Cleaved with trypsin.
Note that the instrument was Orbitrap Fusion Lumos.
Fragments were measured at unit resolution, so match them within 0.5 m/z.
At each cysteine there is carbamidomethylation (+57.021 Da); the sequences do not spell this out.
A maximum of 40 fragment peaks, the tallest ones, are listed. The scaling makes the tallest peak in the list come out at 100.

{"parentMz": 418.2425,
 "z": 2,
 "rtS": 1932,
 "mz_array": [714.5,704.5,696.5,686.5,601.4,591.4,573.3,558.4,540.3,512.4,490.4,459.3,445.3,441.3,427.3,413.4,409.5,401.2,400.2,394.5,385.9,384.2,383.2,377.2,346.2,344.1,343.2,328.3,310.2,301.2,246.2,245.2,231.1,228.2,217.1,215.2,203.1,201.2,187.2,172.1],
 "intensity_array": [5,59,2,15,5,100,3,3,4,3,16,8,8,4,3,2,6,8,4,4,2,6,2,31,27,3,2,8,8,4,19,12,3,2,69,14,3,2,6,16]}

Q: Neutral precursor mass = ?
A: 834.470 Da, found by subtracting 1.00728 from the m/z and multiplying the difference by 2.

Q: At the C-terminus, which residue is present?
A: Lysine, written K.

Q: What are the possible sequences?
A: {"MLTIMVK": "very high, 99%"}

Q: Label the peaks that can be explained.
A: y2 (246.2), y3 (377.2), y4 (490.4), y5 (591.4), y6 (704.5), b2 (245.2), b3 (346.2), b4 (459.3), y2-H2O (228.2), y6-H2O (686.5), b3-H2O (328.3), b4-H2O (441.3), a2 (217.1)